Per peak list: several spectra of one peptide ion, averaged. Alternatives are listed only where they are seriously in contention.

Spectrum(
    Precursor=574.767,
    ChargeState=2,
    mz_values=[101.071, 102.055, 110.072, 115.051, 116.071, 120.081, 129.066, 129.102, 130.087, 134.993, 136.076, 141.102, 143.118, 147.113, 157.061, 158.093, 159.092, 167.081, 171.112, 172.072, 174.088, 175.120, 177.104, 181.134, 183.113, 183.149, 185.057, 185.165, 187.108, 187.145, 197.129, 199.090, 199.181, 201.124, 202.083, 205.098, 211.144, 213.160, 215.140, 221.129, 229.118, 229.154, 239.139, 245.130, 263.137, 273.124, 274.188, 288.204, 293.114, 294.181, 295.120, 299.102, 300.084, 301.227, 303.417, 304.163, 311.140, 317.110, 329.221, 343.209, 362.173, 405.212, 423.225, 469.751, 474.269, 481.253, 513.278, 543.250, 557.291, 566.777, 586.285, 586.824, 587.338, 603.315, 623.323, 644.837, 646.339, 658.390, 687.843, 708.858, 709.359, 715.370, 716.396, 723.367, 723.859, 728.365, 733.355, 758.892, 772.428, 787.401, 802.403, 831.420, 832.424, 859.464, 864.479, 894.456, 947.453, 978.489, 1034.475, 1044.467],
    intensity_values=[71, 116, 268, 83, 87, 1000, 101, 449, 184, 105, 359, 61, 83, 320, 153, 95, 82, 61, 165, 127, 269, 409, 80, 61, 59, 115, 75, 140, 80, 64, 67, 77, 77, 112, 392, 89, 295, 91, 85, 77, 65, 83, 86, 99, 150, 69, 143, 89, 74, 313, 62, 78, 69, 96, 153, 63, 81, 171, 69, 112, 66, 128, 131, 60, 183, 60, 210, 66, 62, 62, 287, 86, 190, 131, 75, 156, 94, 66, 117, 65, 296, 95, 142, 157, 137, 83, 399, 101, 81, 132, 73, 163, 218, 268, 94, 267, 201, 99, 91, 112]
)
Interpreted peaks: 147.113 [y(1)] | 294.181 [y(2)] | 423.225 [y(3)] | 586.285 [y(4)] | 733.355 [y(5)] | 832.424 [y(6)] | 947.453 [y(7)] | 1034.475 [y(8)] | 202.083 [b(2)] | 317.110 [b(3)] | 129.102 [y(1)-H2O] | 130.087 [y(1)-NH3] | 405.212 [y(3)-H2O] | 185.057 [b(2)-NH3] | 299.102 [b(3)-H2O] | 300.084 [b(3)-NH3] | 174.088 [a(2)] | 362.173 [internal-DVF] | 102.055 [E immonium] | 120.081 [F immonium] | 136.076 [Y immonium]
Sequence: NSDVFYEFK
Est. probability: 0.99
Modifications: none

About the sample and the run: In terms of species, the sample is from Escherichia coli. The data were collected using HCD fragmentation.